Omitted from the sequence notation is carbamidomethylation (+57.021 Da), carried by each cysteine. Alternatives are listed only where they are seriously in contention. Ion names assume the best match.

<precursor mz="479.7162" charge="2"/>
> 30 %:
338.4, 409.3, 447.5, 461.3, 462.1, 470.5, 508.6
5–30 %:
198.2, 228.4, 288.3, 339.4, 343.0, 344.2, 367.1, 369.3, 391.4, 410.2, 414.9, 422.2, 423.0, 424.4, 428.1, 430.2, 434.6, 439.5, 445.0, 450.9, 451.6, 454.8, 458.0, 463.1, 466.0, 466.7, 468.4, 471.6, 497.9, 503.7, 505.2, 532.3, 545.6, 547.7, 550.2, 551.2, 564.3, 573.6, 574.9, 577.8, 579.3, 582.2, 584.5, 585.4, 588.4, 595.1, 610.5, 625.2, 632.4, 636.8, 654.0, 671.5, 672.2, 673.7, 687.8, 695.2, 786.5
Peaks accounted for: 338.4 y2, 409.3 y3, 508.6 y4, 671.5 y5, 786.5 y6, 288.3 b3, 550.2 b5, 391.4 y3-H2O, 532.3 b5-H2O, 470.5 p-H2O++, 410.2 y3 iso1, 551.2 b5 iso1
Putative peptide: N(+0.98)GDYVAYR [very high]
Modifications: deamidation on N1; Precursor error: -1.4 ppm; Share of listed intensity explained: 32%; Species: Arabidopsis thaliana; Precursor neutral mass: 957.418 Da

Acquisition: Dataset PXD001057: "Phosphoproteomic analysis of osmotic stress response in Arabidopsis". The sample analysed here came from Arabidopsis thaliana. Sample details: strain: Columbia-0; genotype: wild type; time: 10 d growth, 5 min treatment; medium: modified Murashige and Skoog liquid medium with 1% sucrose; extract: soluble fraction, phosphopeptides enriched by TiO2; fraction: SCX fraction 7. For these measurements the instrument was LTQ Orbitrap. Fragments were measured at unit resolution, so match them within 0.5 m/z.